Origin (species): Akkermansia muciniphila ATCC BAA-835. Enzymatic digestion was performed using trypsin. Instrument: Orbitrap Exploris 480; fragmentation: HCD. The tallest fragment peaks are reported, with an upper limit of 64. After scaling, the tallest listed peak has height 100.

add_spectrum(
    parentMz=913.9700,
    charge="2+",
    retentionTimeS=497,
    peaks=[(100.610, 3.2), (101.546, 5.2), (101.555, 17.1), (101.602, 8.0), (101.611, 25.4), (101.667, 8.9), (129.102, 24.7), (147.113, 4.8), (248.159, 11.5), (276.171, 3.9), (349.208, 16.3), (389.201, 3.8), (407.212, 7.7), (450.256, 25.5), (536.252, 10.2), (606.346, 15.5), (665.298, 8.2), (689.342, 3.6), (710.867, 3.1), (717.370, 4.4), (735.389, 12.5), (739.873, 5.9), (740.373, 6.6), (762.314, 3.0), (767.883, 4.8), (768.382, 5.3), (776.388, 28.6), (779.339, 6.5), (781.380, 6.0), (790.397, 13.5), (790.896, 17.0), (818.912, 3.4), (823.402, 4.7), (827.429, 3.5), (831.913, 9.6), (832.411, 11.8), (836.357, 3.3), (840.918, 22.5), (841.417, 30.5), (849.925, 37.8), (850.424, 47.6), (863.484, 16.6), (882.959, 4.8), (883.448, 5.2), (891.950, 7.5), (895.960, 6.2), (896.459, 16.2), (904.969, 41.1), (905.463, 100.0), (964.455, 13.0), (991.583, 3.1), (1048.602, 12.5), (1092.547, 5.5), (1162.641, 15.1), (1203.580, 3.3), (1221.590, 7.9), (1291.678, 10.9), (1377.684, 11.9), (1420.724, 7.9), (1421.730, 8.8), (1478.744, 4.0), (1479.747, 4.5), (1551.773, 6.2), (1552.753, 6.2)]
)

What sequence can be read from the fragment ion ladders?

The precursor ion (m/z 913.9700, charge 2+) has a neutral mass of 1825.925 Da.

y ions, from the C-terminus, starting at water plus a proton (19.018):
y1 147.113: +128.095 = K
y2 248.159: +101.046 = T
y3 349.208: +101.049 = T
y4 450.256: +101.048 = T
y? 606.346: +156.090 = a gap that fits R, or G + V (order open)
y? 735.389: +129.043 = E
y? 863.484: +128.095 = K
y? 991.583: +128.099 = K
y? 1048.602: +57.019 = G
y? 1162.641: +114.039 = N
y? 1291.678: +129.037 = E
y? 1420.724: +129.046 = E
y? 1551.773: +131.049 = M
Going from the last y ion to the whole peptide (MH+): 275.16 = a gap that fits F + K (order open)

We read the b series from the N-terminus, starting from a proton (1.007):
b2 276.171: +275.164 = a gap that fits F + K (order open)
b3 407.212: +131.041 = M
b4 536.252: +129.040 = E
b5 665.298: +129.046 = E
b6 779.339: +114.041 = N
b7 836.357: +57.018 = G
b8 964.455: +128.098 = K
b9 1092.547: +128.092 = K
b10 1221.590: +129.043 = E
b? 1377.684: +156.094 = a gap that fits R, or G + V (order open)
b? 1478.744: +101.060 = T
End of the b ladder to MH+ - H2O: 330.18 = a gap that this step does not resolve

Putting the steps together: {275.164}MEENGKKE{156.094}TTTK. This is not a full sequence.

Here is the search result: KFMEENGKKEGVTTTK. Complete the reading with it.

KF accounts for the 275.164 gap (calc. 275.163).
GV accounts for the 156.094 gap (calc. 156.090).
Whole peptide: calculated 1825.924 Da, measured 1825.925.

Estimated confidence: 0.99
Labelled peaks: y1-H2O at 129.10, y1 at 147.11, y2 at 248.16, b2 at 276.17, y3 at 349.21, b3-H2O at 389.20, b3 at 407.21, y4 at 450.26, b4 at 536.25, y6 at 606.35, b5 at 665.30, b12++ at 689.34, y13++ at 710.87, y7-H2O at 717.37, y7 at 735.39, b13++ at 739.87, b13++ M+1 at 740.37, b6-NH3 at 762.31, y14-NH3++ at 767.88, y14-NH3++ M+1 at 768.38, y14++ at 776.39, b6 at 779.34, b14-H2O++ at 781.38, b14++ at 790.40, b14++ M+1 at 790.90, b15-H2O++ at 831.91, b15-NH3++ at 832.41, b7 at 836.36, b15++ at 840.92, y15-NH3++ at 841.42, y15++ at 849.93, y15++ M+1 at 850.42, y8 at 863.48, precursor-H2O++ at 904.97, precursor-NH3++ at 905.46, b8 at 964.46, y9 at 991.58, y10 at 1048.60, b9 at 1092.55, y11 at 1162.64, b10-H2O at 1203.58, b10 at 1221.59, y12 at 1291.68, b12 at 1377.68, y13 at 1420.72, y13 M+1 at 1421.73, b13 at 1478.74, b13 M+1 at 1479.75, y14 at 1551.77